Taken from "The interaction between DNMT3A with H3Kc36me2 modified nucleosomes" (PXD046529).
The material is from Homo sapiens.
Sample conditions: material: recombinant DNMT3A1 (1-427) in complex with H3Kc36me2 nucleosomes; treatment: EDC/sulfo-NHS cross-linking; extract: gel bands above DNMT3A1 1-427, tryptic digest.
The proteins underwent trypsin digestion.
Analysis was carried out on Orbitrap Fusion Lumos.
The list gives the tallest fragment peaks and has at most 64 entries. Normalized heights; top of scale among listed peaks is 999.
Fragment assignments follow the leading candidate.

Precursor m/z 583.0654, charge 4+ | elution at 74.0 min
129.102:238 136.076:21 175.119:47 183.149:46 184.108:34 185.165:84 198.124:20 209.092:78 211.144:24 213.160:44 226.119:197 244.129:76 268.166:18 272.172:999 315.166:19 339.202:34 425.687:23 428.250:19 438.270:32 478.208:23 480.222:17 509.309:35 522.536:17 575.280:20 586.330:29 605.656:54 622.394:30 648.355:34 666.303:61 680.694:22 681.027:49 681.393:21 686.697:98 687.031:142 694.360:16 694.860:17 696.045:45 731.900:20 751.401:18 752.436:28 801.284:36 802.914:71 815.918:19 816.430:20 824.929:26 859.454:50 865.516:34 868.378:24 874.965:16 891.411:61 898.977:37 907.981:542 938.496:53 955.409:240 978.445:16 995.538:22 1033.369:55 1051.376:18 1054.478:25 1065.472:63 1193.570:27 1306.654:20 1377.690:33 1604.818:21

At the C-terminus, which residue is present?
R = arginine.

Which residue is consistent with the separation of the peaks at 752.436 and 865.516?
It works out to 113.080, which fits leucine or isoleucine (L/I) (residue mass 113.084).

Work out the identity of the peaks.
y1 175.119
y2 272.172
y5 586.330
y14^2+ 824.929
y17^2+ 938.496
y19^3+ 696.045
b2 244.129
b7 681.393
b8 752.436
b9 865.516
b14^2+ 751.401
b15^2+ 815.918
b17^2+ 907.981
b17^3+ 605.656
b18^3+ 648.355
b19^3+ 686.697
b2-18 226.119
b17-18^2+ 898.977
internal PL-28 183.149
internal PL 211.144
internal PLG 268.166
internal AKD 315.166
internal PLGA 339.202
internal LAKD 428.250
internal PLGAV 438.270
internal PLGAVA 509.309
imm Y 136.076
b19^3+ M+1 687.031

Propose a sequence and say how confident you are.
DKPLGAVALKSYEEELAKDPR - 98%

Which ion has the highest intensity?
What appears at m/z 272.172 is y2, namely the last 2 residues (PR), charge 1+.

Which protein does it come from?
Maltose/maltodextrin-binding periplasmic protein (malE, P0AEX9, Escherichia coli), residues 322 to 342.

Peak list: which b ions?
b2, b7, b8, b9, b14, b15, b17, b18 and b19.